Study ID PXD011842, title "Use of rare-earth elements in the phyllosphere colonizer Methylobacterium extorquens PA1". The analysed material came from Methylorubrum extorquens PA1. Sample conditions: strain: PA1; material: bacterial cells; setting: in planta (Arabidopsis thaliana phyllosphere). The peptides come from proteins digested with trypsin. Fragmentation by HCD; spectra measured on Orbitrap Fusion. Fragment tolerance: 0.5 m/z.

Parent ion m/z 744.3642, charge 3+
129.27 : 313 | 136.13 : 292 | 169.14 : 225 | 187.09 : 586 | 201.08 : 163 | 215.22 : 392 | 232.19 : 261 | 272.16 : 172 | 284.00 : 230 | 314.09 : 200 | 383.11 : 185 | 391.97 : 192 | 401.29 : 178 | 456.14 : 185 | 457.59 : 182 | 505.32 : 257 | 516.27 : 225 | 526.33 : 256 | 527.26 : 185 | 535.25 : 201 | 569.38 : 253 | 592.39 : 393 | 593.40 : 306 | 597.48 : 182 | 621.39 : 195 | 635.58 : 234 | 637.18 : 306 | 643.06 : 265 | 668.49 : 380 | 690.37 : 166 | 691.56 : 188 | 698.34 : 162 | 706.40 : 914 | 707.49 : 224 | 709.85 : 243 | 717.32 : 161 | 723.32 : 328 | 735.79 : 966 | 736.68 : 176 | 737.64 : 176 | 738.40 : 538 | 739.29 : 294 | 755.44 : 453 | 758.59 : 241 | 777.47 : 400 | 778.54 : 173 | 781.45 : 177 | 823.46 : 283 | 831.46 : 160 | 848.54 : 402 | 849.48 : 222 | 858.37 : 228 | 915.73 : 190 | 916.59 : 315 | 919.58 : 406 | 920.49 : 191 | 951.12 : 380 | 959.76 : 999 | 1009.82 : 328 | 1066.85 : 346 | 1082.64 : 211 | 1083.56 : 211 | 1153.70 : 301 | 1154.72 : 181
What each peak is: y5+ at 535.25, y6+ at 592.39, y7+ at 706.40, y8+ at 777.47, y9+ at 848.54, y10+ at 919.58, y11+ at 1082.64, y12+ at 1153.70, y14++ at 723.32, y15++ at 758.59, y17++ at 858.37, y19++ at 959.76, y21++ at 1066.85, b2+ at 215.22, b4+ at 401.29, b5+ at 516.27, y9-NH3+ at 831.46, b6-H2O+ at 569.38, b7-H2O+ at 698.34, a2+ at 187.09, parent-H2O+++ at 738.40, Imm-Y at 136.13, y7+ isotope at 707.49, y8+ isotope at 778.54, y9+ isotope at 849.48, y10+ isotope at 920.49, y12+ isotope at 1154.72
Matches:
1. VDVSDAEAYKAYAAANGAAFAR [very strong, 99%]
Mods: none | Molecular formula: C98H147N27O33 | Theoretical neutral mass: 2230.0655 Da | Precursor error: +2.4 ppm | Matched intensity: 49% | Residues the ladder does not order: A6-E7, Y9-K10, A18-R22